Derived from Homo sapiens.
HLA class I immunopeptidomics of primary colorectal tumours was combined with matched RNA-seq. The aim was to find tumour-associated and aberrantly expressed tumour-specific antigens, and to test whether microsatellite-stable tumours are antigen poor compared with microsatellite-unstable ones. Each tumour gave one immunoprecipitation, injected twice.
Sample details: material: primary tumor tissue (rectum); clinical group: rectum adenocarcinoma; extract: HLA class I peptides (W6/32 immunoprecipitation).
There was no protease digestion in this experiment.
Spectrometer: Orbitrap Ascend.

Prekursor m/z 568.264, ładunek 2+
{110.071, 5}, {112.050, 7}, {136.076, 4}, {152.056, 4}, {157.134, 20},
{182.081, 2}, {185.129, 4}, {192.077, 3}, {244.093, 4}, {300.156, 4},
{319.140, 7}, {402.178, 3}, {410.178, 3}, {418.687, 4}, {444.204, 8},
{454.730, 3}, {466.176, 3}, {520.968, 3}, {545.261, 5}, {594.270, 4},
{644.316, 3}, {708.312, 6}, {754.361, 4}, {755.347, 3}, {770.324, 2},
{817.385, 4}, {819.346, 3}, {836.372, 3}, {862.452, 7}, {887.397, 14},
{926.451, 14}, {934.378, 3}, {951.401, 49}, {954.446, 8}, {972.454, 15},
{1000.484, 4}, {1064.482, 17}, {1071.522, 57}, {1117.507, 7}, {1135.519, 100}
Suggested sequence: ALDQNKM(+15.99)HY
Conf.: very strong, 99%
Competing matches: -
Mods: oxidation on M7
Backbone bonds with an ion: 8 of 8
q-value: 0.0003
Protein: Mast cell carboxypeptidase A (CPA3, P15088)
Organism: Homo sapiens
Measured neutral mass: 1134.513 Da
Fragment matches: 182.081 = y1 +Y, 319.140 = y2 +H, 466.176 = y3 +M(+15.99), 594.270 = y4 +K, 708.312 = y5 +N, 836.372 = y6 +Q, 418.687 = y6++, 951.401 = y7 +D, 1064.482 = y8 +L, 185.129 = b2 +AL, 300.156 = b3 +D, 817.385 = b7, 954.446 = b8 +H, 402.178 = y3-CH4SO, 644.316 = y5-CH4SO, 819.346 = y6-NH3, 410.178 = y6-NH3++, 887.397 = y7-CH4SO, 934.378 = y7-NH3, 1000.484 = y8-CH4SO, 157.134 = a2, 926.451 = a8, 1135.519 = precursor, 110.071 = immonium H, 136.076 = immonium Y